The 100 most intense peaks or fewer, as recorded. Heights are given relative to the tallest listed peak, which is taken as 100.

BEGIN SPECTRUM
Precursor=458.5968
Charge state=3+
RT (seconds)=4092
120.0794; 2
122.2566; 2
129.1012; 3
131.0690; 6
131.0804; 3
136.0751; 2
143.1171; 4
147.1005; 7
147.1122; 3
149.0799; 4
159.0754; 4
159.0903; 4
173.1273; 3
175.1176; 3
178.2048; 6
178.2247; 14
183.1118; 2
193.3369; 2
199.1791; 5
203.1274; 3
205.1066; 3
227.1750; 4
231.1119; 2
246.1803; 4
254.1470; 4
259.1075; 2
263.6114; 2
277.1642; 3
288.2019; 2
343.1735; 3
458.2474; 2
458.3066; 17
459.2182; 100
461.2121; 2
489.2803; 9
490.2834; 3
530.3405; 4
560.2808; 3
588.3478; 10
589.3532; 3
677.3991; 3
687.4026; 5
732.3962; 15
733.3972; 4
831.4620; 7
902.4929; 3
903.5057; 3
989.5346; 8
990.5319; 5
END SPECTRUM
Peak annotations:
175.1176 → y1 +R
288.2019 → y2 +L
530.3405 → y3 +K(gg)
732.3962 → y5 +SD
831.4620 → y6 +V
902.4929 → y7 +A
989.5346 → y8 +S
159.0754 → b2 +AS
254.1470 → b3-18
131.0804 → a2
733.3972 → y5 isotope
990.5319 → y8 isotope
Peptide candidates:
1. ASLISAVSDK(gg)LR, probability 0.99
Modified residues: a diglycine remnant of ubiquitin on K10
Calculated monoisotopic mass: 1372.7674 Da
Precursor error: +0.8 ppm
Explained intensity: 19%
Cleavages seen: 8 of 11
Taxon: Homo sapiens
Precursor neutral mass: 1372.769 Da
Order not fixed by the main ion series: A1-S2, S8-D9

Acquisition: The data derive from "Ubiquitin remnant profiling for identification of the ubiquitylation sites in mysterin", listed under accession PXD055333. The sample was sourced from Homo sapiens. Conditions of this sample: strain: HEK293T; material: cells; genotype: mysterin wild type overexpression; extract: K-ε-GG ubiquitin remnant peptide enrichment. The enzyme used for digestion was trypsin. Mass spectrometer Orbitrap Fusion Lumos, fragmentation HCD.